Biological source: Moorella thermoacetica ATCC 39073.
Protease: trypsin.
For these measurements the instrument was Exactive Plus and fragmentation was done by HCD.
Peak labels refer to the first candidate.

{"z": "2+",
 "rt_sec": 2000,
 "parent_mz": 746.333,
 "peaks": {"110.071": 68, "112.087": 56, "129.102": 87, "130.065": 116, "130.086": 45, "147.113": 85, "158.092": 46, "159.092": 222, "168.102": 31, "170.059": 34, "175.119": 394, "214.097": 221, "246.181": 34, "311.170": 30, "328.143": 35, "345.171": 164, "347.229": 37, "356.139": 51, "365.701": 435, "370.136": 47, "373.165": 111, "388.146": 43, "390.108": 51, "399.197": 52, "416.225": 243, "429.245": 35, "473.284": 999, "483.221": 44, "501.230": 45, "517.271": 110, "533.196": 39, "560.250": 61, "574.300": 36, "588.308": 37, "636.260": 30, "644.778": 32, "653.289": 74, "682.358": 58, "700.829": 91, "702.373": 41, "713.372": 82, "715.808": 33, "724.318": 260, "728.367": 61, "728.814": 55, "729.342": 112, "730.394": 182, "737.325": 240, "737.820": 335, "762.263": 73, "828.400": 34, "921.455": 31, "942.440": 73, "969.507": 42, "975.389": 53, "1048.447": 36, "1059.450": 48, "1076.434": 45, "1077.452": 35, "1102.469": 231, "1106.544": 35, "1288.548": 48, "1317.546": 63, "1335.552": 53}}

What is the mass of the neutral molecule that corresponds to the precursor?
Result 1490.651 Da; calc: (m/z − 1.00728) × 2.

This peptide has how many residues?
Number of residues: 12.

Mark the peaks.
365.701 y7^2; 175.119 y1; 737.820 p-NH3^2; 416.225 y4; 737.325 p-H2O^2; 1102.469 y10-NH3; 159.092 immonium W; 730.394 y7; 345.171 a2; 373.165 b2; 517.271 y5; 713.372 y7-NH3; 653.289 y11^2; 942.440 y9-NH3; 762.263 b5; 1317.546 b11; 560.250 y10^2; 112.087 immonium R-NH3; 975.389 b7; 399.197 y4-NH3; 390.108 int(C[+57.0215]ND); 1288.548 y11-NH3; 158.092 y1-NH3; 1076.434 b8; 533.196 b3; 1048.447 a8; 828.400 y8-NH3; 644.778 y11-NH3^2

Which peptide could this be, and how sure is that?
WWC[+57.0215]NDGRTPGSR
Confidence: 99%

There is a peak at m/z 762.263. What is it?
The signal at m/z 762.263 corresponds to b5, namely the first 5 residues (WWCND), charge 1+.

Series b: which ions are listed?
b2, b3, b5, b7, b8 and b11.

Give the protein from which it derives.
Lysozyme C (LYZ, P00698, Gallus gallus), residues 80 to 91.